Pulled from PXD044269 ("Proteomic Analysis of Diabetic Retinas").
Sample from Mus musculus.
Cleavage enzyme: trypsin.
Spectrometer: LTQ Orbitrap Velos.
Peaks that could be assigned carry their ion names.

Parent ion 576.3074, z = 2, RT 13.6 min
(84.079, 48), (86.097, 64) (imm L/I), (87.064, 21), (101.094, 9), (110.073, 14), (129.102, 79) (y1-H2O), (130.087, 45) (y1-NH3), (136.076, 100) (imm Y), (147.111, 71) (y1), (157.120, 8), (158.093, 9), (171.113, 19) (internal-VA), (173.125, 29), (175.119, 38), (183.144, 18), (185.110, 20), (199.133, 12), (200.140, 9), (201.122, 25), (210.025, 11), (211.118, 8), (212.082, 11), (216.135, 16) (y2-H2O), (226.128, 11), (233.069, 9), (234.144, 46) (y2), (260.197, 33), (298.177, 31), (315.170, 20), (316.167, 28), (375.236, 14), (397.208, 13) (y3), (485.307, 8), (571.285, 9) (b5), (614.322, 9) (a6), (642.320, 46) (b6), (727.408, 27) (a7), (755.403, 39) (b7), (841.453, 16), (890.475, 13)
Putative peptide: ADREVAIYSK (confidence 99%)
Chemical formula: C50H82N14O17 | Matched intensity: 55% | Bonds covered: 5 of 9 | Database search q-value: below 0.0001 | Observed mass: 1150.600 Da | Stretches of unproven order: A1-V5